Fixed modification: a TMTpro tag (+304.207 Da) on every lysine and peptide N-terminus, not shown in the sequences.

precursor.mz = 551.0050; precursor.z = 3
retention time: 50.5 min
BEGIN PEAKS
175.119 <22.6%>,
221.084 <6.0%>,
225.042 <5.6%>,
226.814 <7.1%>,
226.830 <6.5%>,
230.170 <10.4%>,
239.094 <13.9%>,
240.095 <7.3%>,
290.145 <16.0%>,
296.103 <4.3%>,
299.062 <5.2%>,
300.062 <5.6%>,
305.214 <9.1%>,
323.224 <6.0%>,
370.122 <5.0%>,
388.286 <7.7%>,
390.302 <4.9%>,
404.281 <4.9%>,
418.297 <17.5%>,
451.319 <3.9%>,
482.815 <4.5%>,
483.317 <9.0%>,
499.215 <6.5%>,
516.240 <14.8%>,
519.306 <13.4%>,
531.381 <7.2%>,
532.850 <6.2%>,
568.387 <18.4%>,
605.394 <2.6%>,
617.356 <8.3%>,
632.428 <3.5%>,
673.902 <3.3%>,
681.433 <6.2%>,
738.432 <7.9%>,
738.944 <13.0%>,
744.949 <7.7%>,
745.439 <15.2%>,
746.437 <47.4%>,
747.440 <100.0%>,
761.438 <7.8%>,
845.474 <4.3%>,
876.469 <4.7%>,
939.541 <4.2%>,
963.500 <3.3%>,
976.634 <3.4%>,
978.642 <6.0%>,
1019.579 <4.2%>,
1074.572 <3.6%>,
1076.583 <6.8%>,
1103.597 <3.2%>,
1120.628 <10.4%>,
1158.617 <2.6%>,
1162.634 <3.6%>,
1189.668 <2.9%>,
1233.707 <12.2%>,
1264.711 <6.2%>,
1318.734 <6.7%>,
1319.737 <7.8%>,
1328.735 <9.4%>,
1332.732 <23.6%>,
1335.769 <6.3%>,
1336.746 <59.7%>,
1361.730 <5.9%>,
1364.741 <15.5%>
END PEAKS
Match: IITAKPEDR
Confidence: very strong, 99%
Next best: -
Chemical formula: C61[13C]14H129N15[15N]4O21 | Monoisotopic mass: 1649.9962 Da | Precursor error: -1.8 ppm | Backbone bonds with an ion: 6 of 8 | Organism: Bdellovibrio bacteriovorus
Peaks accounted for: 175.119 = y1+; 290.145 = y2+; 516.240 = y4+; 1019.579 = y6+; 1120.628 = y7+; 1233.707 = y8+; 617.356 = y8++; 418.297 = b1+; 531.381 = b2+; 632.428 = b3+; 568.387 = b5++; 681.433 = b7++; 738.944 = b8++; 499.215 = y4-NH3+; 1103.597 = y7-NH3+; 390.302 = a1+; 605.394 = internal-TAK; 305.214 = tag ion

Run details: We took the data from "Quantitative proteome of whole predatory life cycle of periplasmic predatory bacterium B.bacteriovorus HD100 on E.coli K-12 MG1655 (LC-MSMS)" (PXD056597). The specimen is from Bdellovibrio bacteriovorus HD100. Sample conditions: strain: HD100 and K-12 MG1655; material: cell pellet; genotype: wild type; medium: Ca/HEPES buffer. Proteins were digested with trypsin. Spectra from Orbitrap Fusion Lumos.